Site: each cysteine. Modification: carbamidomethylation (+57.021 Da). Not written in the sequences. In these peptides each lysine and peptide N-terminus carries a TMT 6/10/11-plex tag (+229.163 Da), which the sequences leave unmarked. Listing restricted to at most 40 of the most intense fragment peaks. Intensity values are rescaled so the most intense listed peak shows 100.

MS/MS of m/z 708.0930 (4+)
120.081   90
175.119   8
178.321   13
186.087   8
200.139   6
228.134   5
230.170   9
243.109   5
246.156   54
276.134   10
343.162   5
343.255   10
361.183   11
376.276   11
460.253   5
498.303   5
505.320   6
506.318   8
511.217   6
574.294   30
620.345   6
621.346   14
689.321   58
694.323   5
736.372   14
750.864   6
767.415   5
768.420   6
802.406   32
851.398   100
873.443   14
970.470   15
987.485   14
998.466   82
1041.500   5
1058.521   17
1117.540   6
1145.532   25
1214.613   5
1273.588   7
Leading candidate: IYDDDFFQNLDGVANALDNVDAR, probability 99%
Chemical formula: C121[13C]4H186N31[15N]O43
Error: -1.0 ppm
Bond coverage: 19 of 22
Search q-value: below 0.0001
Source protein: Ubiquitin-like modifier-activating enzyme 1 (UBA1, P22314)
Position in protein: 559-581
Protein's organism: Homo sapiens
Measured neutral mass: 2828.343 Da
Stretches of unproven order: N9-D11, G12-V13
Ions assigned:
120.081   90 F immonium
175.119   8 y1
178.321   13 ?
186.087   8 AN internal
200.139   6 NL-CO internal
228.134   5 NL internal
230.170   9 cleaved tag
243.109   5 QN internal
246.156   54 y2
276.134   10 FQ internal
343.162   5 NLD internal
343.255   10 b1
361.183   11 y3
376.276   11 ?
460.253   5 y4
498.303   5 ?
505.320   6 ?
506.318   8 b2
511.217   6 ?
574.294   30 y5
620.345   6 ?
621.346   14 b3
689.321   58 y6
694.323   5 ?
736.372   14 b4
750.864   6 ?
767.415   5 ?
768.420   6 ?
802.406   32 y7
851.398   100 b5
873.443   14 y8
970.470   15 a6
987.485   14 y9
998.466   82 b6
1041.500   5 y10-NH3
1058.521   17 y10
1117.540   6 a7
1145.532   25 b7
1214.613   5 y12
1273.588   7 b8

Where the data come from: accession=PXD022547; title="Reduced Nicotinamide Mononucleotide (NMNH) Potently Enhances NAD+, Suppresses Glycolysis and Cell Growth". The biological source of the sample is Homo sapiens. The sample: material: cultured cells. Proteins were cut into peptides with trypsin. Acquisition details: instrument Orbitrap Fusion Lumos, fragmentation HCD.